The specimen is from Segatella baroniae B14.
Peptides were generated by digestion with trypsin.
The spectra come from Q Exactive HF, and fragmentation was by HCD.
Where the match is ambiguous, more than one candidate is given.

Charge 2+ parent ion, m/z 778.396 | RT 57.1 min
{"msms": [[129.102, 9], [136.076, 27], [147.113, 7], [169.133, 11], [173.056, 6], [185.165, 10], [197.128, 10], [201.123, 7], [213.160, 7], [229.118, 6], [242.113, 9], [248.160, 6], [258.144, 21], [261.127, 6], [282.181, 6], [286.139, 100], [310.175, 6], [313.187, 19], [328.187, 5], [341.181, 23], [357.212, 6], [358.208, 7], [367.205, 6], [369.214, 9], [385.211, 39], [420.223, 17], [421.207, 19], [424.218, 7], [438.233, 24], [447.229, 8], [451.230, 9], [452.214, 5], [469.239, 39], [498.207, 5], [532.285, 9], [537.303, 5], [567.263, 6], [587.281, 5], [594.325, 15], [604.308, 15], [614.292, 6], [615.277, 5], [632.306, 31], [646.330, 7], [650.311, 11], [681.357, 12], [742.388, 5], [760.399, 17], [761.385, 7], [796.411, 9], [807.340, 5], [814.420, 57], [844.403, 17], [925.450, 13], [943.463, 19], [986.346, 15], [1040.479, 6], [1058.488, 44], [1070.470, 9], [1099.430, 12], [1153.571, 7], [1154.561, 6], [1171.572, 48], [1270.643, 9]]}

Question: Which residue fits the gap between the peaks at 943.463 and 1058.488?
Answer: It works out to 115.025, which fits aspartate (D) (residue mass 115.027).

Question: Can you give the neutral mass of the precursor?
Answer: By the relation M = (m/z − 1.00728) × 2, M is 1554.777 Da.

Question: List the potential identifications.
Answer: DGLVLDEPANFHTK - 90%

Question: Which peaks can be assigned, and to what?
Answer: 129.10 y1-H2O, 147.11 y1, 173.06 b2, 185.17 int(LV-CO), 201.12 int(LD-CO), 213.16 int(LV), 229.12 int(LD), 248.16 y2, 258.14 a3, 286.14 b3, 328.19 int(VLD), 357.21 a4, 367.21 y3-H2O, 385.21 b4, 532.29 y4, 567.26 int(PANFH), 646.33 y5, 796.41 y7-H2O, 814.42 y7, 925.45 y8-H2O, 943.46 y8, 1040.48 y9-H2O, 1058.49 y9, 1171.57 b11, 1270.64 y11

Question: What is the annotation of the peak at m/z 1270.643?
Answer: m/z 1270.643 is assigned as y11, that is, the last 11 residues (VLDEPANFHTK), charge 1+.

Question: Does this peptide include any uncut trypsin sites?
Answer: No missed cleavages.

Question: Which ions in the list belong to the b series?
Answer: b2, b3, b4 and b11.